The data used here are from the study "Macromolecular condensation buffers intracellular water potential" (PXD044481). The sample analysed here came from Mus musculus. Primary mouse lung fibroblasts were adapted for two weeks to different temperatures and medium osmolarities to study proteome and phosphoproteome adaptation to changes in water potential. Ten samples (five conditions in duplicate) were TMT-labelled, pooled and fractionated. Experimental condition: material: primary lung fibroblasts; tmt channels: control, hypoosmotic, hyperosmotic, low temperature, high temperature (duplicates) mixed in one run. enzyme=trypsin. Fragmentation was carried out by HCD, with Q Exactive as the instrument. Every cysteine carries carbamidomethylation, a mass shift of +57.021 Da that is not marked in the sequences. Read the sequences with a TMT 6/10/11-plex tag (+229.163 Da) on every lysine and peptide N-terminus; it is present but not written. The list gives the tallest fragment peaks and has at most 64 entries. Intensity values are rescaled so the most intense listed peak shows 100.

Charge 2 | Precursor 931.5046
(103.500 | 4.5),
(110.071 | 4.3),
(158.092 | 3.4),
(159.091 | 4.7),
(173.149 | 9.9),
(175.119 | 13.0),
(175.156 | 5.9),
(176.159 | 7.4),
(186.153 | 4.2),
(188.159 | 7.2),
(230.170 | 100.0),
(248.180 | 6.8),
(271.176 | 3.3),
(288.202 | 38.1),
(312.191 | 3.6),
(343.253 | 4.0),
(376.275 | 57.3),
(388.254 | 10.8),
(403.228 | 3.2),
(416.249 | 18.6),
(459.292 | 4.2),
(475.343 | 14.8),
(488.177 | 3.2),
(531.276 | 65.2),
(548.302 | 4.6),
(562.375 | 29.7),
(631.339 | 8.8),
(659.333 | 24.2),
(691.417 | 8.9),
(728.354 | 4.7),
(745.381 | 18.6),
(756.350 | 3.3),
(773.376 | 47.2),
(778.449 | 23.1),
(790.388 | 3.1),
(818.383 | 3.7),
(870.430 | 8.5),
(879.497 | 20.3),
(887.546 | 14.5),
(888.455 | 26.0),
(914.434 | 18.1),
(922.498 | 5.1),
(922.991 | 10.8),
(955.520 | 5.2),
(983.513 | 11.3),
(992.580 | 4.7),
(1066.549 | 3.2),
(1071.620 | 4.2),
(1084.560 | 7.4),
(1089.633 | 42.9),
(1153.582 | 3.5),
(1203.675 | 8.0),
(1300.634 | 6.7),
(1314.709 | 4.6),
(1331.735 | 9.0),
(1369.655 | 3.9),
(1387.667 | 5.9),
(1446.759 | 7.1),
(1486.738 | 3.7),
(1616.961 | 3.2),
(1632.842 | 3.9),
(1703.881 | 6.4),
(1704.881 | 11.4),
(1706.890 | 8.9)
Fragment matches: 376.275 = y1 +K; 475.343 = y2 +V; 562.375 = y3 +S; 691.417 = y4 +E; 778.449 = y5 +S; 879.497 = y6 +T; 992.580 = y7 +L; 1089.633 = y8 +P; 1203.675 = y9 +N; 1331.735 = y10 +Q; 1446.759 = y11 +D; 416.249 = b1 +W; 531.276 = b2 +D; 659.333 = b3 +Q; 773.376 = b4 +N; 870.430 = b5 +P; 983.513 = b6 +L; 1084.560 = b7 +T; 1300.634 = b9 +SE; 1387.667 = b10 +S; 1486.738 = b11 +V; 1071.620 = y8-18; 1314.709 = y10-17; 756.350 = b4-17; 1066.549 = b7-18; 1153.582 = b8-18; 1369.655 = b10-18; 388.254 = a1; 631.339 = a3; 745.381 = a4; 955.520 = a6; 922.498 = prec-18^2+; 922.991 = prec-17^2+; 312.191 = PLT internal; 159.091 = immonium W; 230.170 = intact tag
Putative IDs:
1. WDQNPLTSESVK [0.99]
Mods: only the fixed ones
Precursor mass error: -2.2 ppm
Share of listed intensity explained: 73%
Neutral mass: 1860.995 Da